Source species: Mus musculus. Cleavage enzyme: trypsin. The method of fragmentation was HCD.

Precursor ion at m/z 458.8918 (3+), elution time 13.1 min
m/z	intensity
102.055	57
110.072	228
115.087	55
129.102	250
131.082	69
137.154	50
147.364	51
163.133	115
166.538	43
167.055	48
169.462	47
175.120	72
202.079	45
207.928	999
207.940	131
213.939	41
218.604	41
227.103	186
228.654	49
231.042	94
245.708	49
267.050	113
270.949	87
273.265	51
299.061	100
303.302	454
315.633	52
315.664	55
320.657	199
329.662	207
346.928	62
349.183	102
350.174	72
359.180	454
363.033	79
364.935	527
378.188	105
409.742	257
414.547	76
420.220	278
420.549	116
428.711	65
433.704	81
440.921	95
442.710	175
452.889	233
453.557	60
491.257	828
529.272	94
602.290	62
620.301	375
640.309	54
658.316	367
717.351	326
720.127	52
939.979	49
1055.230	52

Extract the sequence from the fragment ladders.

Precursor m/z 458.8918 at 3+ works out to 1373.654 Da neutral mass.

y series (read from the C-terminus; start 19.018, water plus a proton):
y1 175.120: +156.102 = R
y3 349.183: +174.063 = a mass that would fit S + S
y4 420.220: +71.037 = A
y5 491.257: +71.037 = A
y6 620.301: +129.044 = E
y7 717.351: +97.050 = P
Between the last y ion and the whole peptide (MH+): 657.31 = unidentified residues

b series, reading in from the N-terminus, initial value a proton (1.007):
b(n) 529.272: +528.265 = unidentified residues
b(n) 658.316: +129.044 = E

Putting the steps together: <gap 528.265>EPEAA<gap 174.063>R. This is not a full sequence.

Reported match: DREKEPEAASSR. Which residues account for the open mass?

DREK accounts for the 528.265 gap (calc. 528.266).
SS accounts for the 174.063 gap (calc. 174.064).
Peptide mass: 1373.654 Da (calculated).

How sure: 0.99
Peak annotations:
491.257 y5
359.180 y7²⁺
620.301 y6
658.316 b5
717.351 y7
420.220 y4
452.889 precursor-H2O³⁺
329.662 b5²⁺
320.657 b5-H2O²⁺
227.103 int(EP)
442.710 b7²⁺
420.549 y11³⁺
378.188 b6²⁺
349.183 y3
529.272 b4
433.704 b7-H2O²⁺
175.120 y1
350.174 y7-H2O²⁺
602.290 y6-H2O
102.055 imm(E)
640.309 b5-H2O